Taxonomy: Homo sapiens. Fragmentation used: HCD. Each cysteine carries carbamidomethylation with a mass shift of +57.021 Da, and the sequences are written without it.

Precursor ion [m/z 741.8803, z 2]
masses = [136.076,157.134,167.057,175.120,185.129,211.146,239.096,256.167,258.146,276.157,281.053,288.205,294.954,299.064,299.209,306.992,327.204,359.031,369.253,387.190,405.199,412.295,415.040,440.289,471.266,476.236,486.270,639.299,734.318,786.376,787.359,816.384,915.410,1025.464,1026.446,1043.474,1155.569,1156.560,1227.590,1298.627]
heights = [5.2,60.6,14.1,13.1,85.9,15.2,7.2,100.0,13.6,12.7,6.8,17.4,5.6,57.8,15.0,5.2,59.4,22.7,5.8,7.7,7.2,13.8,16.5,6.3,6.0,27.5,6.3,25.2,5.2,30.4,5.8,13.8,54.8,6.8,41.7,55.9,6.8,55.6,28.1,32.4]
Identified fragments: 136.076 -> imm Y, 157.134 -> a2, 185.129 -> b2, 256.167 -> b3, 258.146 -> y2-H2O, 276.157 -> y2, 299.209 -> a4, 327.204 -> b4, 369.253 -> internal-LAAL, 387.190 -> y3-H2O, 405.199 -> y3, 412.295 -> a5, 440.289 -> b5, 476.236 -> y4, 639.299 -> y5, 786.376 -> y6, 915.410 -> y7, 1025.464 -> y8-H2O, 1026.446 -> y8-NH3, 1043.474 -> y8, 1156.560 -> y9, 1227.590 -> y10, 1298.627 -> y11
Best match: ALAALQEFYAEQ(+0.98)K (0.99)
Mods: deamidation on Q12
Formula: C68H103N15O22
Matched intensity: 77%
Bonds covered: 10 of 12
Protein: EEF1A lysine methyltransferase 1 (EEF1AKMT1, Q8WVE0)
Organism: Homo sapiens
Neutral mass: 1481.746 Da